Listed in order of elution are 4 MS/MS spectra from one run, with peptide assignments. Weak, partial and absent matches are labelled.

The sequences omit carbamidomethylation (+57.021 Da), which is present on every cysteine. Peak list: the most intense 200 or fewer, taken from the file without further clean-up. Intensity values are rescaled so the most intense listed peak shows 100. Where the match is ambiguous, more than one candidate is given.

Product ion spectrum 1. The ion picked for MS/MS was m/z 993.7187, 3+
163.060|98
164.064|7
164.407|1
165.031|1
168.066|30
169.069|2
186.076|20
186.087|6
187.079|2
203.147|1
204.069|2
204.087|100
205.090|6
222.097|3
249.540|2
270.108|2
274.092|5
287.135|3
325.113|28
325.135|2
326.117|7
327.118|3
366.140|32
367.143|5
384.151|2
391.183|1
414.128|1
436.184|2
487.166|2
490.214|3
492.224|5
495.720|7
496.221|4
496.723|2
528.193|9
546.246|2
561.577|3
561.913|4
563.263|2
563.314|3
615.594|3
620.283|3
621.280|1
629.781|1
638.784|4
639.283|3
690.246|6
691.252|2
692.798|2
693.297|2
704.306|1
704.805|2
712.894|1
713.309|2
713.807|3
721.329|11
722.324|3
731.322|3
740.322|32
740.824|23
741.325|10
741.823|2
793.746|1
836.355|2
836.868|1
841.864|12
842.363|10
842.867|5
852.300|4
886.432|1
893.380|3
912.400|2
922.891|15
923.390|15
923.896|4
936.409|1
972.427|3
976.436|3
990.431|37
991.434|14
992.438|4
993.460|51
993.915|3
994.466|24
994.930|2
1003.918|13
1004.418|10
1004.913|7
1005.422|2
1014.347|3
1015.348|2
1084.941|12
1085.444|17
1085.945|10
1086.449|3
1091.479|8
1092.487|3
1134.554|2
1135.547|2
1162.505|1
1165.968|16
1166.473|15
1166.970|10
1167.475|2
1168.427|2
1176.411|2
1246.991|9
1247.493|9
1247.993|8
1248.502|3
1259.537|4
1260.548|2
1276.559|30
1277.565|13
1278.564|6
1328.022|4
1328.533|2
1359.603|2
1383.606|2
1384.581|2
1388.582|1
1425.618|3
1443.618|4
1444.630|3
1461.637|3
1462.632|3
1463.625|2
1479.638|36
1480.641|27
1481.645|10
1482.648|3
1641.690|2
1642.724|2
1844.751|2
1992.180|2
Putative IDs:
  N[+1702.5813]ATPGDTGAGCQK [0.90]
Precursor error: +0.5 ppm
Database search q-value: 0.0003
Labelled peaks: 168.066: HexNAc-2H2O oxonium | 169.069: HexNAc-2H2O oxonium M+1 | 186.076: HexNAc-H2O oxonium | 186.087: b2+ | 187.079: HexNAc-H2O oxonium M+1 | 204.087: HexNAc oxonium | 205.090: HexNAc oxonium M+1 | 270.108: b3-NH3+ | 287.135: b3+ | 366.140: HexHexNAc oxonium | 367.143: HexHexNAc oxonium M+1 | 492.224: y4+ | 495.720: y10++ | 496.221: y10++ M+1 | 496.723: y10++ M+2 | 528.193: Hex2HexNAc oxonium | 546.246: y11++ | 561.577: Y2+++ | 561.913: Y2+++ M+1 | 563.263: y5+ | 615.594: Y3+++ | 620.283: y6+ | 621.280: y6+ M+1 | 638.784: Y0++ | 639.283: Y0++ M+1 | 704.306: y7-NH3+ | 721.329: y7+ | 740.322: Y1++ | 740.824: Y1++ M+1 | 741.325: Y1++ M+2 | 741.823: Y1++ M+3 | 836.355: y8+ | 841.864: Y2++ | 842.363: Y2++ M+1 | 842.867: Y2++ M+2 | 893.380: y9+ | 922.891: Y3++ | 923.390: Y3++ M+1 | 923.896: Y3++ M+2 | 972.427: y10-H2O+ | 990.431: y10+ | 991.434: y10+ M+1 | 992.438: y10+ M+2 | 1003.918: Y4++ | 1004.418: Y4++ M+1 | 1004.913: Y4++ M+2 | 1005.422: Y4++ M+3 | 1084.941: Y5++ | 1085.444: Y5++ M+1 | 1085.945: Y5++ M+2 | 1086.449: Y5++ M+3 | 1091.479: y11+ | 1092.487: y11+ M+1 | 1276.559: Y0+ | 1277.565: Y0+ M+1 | 1278.564: Y0+ M+2 | 1479.638: Y1+ | 1480.641: Y1+ M+1 | 1481.645: Y1+ M+2 | 1482.648: Y1+ M+3

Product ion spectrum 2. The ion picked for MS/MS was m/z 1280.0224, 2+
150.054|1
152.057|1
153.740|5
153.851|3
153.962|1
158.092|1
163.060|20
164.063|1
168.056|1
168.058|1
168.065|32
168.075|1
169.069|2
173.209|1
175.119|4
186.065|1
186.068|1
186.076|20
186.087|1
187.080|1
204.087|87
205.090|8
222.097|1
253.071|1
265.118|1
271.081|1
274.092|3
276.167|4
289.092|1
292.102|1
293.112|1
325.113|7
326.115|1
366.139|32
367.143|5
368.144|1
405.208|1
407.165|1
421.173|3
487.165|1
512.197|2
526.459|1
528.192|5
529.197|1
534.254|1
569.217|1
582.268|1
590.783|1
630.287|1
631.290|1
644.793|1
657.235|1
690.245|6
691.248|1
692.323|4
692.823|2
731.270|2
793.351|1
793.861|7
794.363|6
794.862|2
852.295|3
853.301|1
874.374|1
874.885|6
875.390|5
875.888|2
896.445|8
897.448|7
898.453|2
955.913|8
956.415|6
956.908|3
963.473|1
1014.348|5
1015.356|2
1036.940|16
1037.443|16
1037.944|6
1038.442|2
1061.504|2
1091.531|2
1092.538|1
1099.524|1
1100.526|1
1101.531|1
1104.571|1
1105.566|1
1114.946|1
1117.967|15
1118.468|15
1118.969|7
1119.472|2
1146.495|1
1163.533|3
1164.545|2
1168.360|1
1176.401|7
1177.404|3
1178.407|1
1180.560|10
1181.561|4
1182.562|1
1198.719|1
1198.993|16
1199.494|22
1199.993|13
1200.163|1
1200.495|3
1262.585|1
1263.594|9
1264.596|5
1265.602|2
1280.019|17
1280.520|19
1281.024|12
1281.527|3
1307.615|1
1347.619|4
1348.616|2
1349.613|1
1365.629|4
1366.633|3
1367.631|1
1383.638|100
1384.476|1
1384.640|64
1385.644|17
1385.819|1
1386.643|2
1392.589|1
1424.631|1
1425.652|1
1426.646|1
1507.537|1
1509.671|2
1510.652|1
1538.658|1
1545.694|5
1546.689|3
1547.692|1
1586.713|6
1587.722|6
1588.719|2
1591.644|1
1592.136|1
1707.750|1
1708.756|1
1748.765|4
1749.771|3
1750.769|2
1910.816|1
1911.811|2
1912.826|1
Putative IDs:
  YEQLQNETR, glycosylated (about 1378 Da of glycan, composition uncertain) [0.90]
Labelled peaks: 168.065: HexNAc-2H2O oxonium | 169.069: HexNAc-2H2O oxonium M+1 | 175.119: y1+ | 186.076: HexNAc-H2O oxonium | 187.080: HexNAc-H2O oxonium M+1 | 204.087: HexNAc oxonium | 205.090: HexNAc oxonium M+1 | 276.167: y2+ | 293.112: b2+ | 366.139: HexHexNAc oxonium | 367.143: HexHexNAc oxonium M+1 | 368.144: HexHexNAc oxonium M+2 | 421.173: b3+ | 528.192: Hex2HexNAc oxonium | 529.197: Hex2HexNAc oxonium M+1 | 534.254: b4+ | 692.323: Y1++ | 692.823: Y1++ M+1 | 793.861: Y2++ | 794.363: Y2++ M+1 | 794.862: Y2++ M+2 | 874.885: Y3++ | 875.390: Y3++ M+1 | 875.888: Y3++ M+2 | 955.913: Y4++ | 956.415: Y4++ M+1 | 1036.940: Y5++ | 1037.443: Y5++ M+1 | 1037.944: Y5++ M+2 | 1038.442: Y5++ M+3 | 1180.560: Y0+ | 1181.561: Y0+ M+1 | 1182.562: Y0+ M+2 | 1280.019: precursor++ | 1280.520: precursor++ M+1 | 1281.024: precursor++ M+2 | 1281.527: precursor++ M+3 | 1383.638: Y1+ | 1384.640: Y1+ M+1 | 1385.644: Y1+ M+2 | 1386.643: Y1+ M+3 | 1586.713: Y2+ | 1587.722: Y2+ M+1 | 1588.719: Y2+ M+2 | 1748.765: Y3+ | 1749.771: Y3+ M+1 | 1750.769: Y3+ M+2 | 1910.816: Y4+ | 1911.811: Y4+ M+1 | 1912.826: Y4+ M+2

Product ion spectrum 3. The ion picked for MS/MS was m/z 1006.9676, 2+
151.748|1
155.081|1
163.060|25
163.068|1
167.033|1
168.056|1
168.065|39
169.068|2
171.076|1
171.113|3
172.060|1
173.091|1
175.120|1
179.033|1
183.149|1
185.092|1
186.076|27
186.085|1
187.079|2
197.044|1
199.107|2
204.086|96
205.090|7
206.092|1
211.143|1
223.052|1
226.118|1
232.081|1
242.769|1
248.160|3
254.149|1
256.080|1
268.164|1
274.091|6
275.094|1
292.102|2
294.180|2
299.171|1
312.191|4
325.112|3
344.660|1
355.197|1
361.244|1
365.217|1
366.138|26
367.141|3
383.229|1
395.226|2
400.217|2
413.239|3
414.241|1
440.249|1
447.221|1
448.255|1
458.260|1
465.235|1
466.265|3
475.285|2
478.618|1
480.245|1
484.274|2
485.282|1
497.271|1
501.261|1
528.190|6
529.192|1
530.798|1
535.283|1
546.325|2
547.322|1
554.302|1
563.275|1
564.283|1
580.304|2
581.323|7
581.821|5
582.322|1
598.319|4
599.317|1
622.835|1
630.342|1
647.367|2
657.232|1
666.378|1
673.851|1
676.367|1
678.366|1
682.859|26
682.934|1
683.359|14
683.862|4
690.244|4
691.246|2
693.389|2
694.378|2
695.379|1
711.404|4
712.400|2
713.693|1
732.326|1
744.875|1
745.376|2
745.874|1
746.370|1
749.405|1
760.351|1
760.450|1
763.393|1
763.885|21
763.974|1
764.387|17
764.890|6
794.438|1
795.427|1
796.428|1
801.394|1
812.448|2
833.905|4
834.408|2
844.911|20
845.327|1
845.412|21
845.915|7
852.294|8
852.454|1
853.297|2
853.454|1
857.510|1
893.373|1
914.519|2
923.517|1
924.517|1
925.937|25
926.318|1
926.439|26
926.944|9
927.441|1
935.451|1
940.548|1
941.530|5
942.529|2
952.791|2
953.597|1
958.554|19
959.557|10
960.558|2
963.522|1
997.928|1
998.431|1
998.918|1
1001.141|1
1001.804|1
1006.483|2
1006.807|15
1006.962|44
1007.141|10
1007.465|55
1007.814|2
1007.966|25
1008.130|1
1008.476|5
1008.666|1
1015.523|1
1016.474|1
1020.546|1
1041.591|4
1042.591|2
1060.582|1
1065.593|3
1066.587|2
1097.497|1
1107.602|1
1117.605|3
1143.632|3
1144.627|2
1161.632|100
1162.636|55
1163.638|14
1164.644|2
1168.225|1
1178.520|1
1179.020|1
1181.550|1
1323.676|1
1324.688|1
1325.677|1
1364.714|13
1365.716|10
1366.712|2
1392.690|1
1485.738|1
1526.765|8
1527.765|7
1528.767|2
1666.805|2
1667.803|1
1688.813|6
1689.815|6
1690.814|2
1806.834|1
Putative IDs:
  TPLTANITK with an N-glycan of about 1054 Da, composition not settled [0.90]
Labelled peaks: 155.081: int. TA-H2O | 168.065: HexNAc-2H2O oxonium | 169.068: HexNAc-2H2O oxonium M+1 | 171.113: a2+ | 173.091: int. TA | 183.149: int. PL-CO | 186.076: HexNAc-H2O oxonium | 186.085: int. AN | 187.079: HexNAc-H2O oxonium M+1 | 199.107: b2+ | 204.086: HexNAc oxonium | 205.090: HexNAc oxonium M+1 | 206.092: HexNAc oxonium M+2 | 211.143: int. PL | 248.160: y2+ | 294.180: b3-H2O+ | 299.171: int. ANI | 312.191: b3+ | 366.138: HexHexNAc oxonium | 367.141: HexHexNAc oxonium M+1 | 383.229: int. PLTA | 395.226: b4-H2O+ | 400.217: int. LTAN | 413.239: b4+ | 414.241: b4+ M+1 | 458.260: y4-NH3+ | 466.265: b5-H2O+ | 475.285: y4+ | 484.274: b5+ | 485.282: b5+ M+1 | 497.271: int. PLTAN | 528.190: Hex2HexNAc oxonium | 529.192: Hex2HexNAc oxonium M+1 | 546.325: y5+ | 580.304: b6-H2O+ | 581.323: Y1++ | 581.821: Y1++ M+1 | 582.322: Y1++ M+2 | 598.319: b6+ | 599.317: b6+ M+1 | 647.367: y6+ | 682.859: Y2++ | 683.359: Y2++ M+1 | 683.862: Y2++ M+2 | 693.389: b7-H2O+ | 694.378: b7-NH3+ | 695.379: b7-NH3+ M+1 | 711.404: b7+ | 712.400: b7+ M+1 | 763.885: Y3++ | 764.387: Y3++ M+1 | 764.890: Y3++ M+2 | 795.427: b8-NH3+ | 796.428: b8-NH3+ M+1 | 812.448: b8+ | 844.911: Y4++ | 845.412: Y4++ M+1 | 845.915: Y4++ M+2 | 925.937: Y5++ | 926.439: Y5++ M+1 | 926.944: Y5++ M+2 | 927.441: Y5++ M+3 | 958.554: Y0+ | 959.557: Y0+ M+1 | 960.558: Y0+ M+2 | 1006.962: precursor++ | 1007.465: precursor++ M+1 | 1007.966: precursor++ M+2 | 1008.476: precursor++ M+3 | 1161.632: Y1+ | 1162.636: Y1+ M+1 | 1163.638: Y1+ M+2 | 1164.644: Y1+ M+3 | 1364.714: Y2+ | 1365.716: Y2+ M+1 | 1366.712: Y2+ M+2 | 1526.765: Y3+ | 1527.765: Y3+ M+1 | 1528.767: Y3+ M+2 | 1688.813: Y4+ | 1689.815: Y4+ M+1 | 1690.814: Y4+ M+2

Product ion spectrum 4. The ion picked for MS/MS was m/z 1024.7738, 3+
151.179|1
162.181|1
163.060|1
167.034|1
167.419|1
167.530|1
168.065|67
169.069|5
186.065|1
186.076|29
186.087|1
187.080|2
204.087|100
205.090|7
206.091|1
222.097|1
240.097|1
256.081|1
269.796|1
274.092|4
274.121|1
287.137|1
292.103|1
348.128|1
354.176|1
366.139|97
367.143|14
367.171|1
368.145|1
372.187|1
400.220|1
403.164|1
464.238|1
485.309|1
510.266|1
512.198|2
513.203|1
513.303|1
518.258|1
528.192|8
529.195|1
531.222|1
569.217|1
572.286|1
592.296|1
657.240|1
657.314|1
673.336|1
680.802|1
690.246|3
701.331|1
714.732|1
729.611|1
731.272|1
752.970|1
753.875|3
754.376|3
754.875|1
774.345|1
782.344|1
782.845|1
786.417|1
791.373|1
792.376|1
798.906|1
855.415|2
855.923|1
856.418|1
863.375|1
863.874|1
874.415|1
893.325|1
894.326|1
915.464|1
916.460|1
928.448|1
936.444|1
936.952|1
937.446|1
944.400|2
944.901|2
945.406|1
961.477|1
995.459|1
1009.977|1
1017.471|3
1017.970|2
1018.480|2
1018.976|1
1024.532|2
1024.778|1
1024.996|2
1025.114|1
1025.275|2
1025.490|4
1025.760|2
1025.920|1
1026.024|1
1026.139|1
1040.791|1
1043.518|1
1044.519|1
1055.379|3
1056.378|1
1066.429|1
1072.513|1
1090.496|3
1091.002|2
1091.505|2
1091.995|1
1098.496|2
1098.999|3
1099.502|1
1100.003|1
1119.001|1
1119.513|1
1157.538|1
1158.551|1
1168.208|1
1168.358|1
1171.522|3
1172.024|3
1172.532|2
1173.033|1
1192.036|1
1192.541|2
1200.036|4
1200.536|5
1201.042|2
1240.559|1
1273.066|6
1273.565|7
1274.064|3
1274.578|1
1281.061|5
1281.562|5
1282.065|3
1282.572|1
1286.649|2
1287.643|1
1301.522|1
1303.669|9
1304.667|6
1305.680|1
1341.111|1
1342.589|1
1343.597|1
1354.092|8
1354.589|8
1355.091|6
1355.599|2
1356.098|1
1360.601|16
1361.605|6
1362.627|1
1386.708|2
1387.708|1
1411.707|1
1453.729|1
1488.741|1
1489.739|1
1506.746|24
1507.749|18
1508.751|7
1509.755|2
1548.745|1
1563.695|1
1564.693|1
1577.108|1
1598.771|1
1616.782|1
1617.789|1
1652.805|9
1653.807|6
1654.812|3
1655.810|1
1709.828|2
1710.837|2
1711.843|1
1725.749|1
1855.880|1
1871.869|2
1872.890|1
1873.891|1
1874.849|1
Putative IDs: unknown

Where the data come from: Tissue samples come in paired C and N pieces from nine donors (G2–G10), possibly cancer and adjacent normal tissue. Plasma and RB samples were processed in triplicate with additional pretreatment variants (SMSC, RPR). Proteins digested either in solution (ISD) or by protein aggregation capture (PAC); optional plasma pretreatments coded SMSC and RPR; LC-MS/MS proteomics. Proteins were digested with trypsin. Note that fragmentation was by HCD.